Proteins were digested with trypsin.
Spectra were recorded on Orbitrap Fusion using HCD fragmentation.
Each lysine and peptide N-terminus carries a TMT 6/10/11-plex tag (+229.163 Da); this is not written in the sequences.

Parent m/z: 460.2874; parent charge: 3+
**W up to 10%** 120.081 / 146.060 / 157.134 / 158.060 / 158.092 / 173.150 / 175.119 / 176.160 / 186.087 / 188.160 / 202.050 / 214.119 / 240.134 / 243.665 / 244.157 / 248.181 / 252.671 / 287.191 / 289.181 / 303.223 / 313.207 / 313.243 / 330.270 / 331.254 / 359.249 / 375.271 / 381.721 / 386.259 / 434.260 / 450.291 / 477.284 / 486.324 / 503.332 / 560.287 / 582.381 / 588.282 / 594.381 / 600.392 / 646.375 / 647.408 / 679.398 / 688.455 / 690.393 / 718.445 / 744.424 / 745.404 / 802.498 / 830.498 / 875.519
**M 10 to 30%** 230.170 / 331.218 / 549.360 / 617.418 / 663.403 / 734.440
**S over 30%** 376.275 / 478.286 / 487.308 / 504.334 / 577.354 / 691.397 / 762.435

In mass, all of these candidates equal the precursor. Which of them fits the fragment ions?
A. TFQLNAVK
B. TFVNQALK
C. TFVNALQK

Option C, TFVNALQK.

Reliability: high
Identified fragments: 120.081 Imm-F; 158.092 internal-NA-CO; 186.087 internal-NA; 214.119 internal-VN; 230.170 tag ion; 244.157 y2-NH3 2+; 252.671 y2 2+; 303.223 a1; 331.218 b1; 359.249 y1-NH3; 376.275 y1; 450.291 a2; 478.286 b2; 486.324 y2-H2O; 487.308 y2-NH3; 504.334 y2; 549.360 a3; 577.354 b3; 600.392 y3-NH3; 617.418 y3; 663.403 a4; 688.455 y4; 691.397 b4; 734.440 a5; 744.424 b5-H2O; 745.404 b5-NH3; 762.435 b5; 802.498 y5; 875.519 b6